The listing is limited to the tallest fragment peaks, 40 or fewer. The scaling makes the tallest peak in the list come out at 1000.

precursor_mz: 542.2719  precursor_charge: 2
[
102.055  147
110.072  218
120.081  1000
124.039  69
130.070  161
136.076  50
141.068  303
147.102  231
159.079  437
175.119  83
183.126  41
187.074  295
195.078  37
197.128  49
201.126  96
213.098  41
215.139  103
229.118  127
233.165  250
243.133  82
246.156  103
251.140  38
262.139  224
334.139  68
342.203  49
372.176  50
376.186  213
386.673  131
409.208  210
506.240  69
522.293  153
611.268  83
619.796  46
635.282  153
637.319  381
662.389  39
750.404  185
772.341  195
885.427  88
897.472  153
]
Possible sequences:
* GEFIDLFDK | 0.99
Formula: C51H74N10O16
Monoisotopic mass: 1082.5284 Da
Precursor mass error: +0.8 ppm
Explained intensity: 45%
Observed mass: 1082.529 Da
Fragment matches: 120.081 imm F, 637.319 y5, 262.139 y2, 376.186 internal FID, 409.208 y3, 750.404 y6, 522.293 y4, 897.472 y7, 102.055 imm E, 229.118 internal ID, 334.139 b3, 342.203 internal IDL

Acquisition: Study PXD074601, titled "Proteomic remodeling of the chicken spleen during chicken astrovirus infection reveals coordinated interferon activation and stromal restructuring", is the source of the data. The sample is from Gallus gallus. Experimental condition: strain: specific-pathogen-free White Leghorn; material: spleen; time: 4 days post-infection. Protease: trypsin. The spectra were recorded on Q Exactive.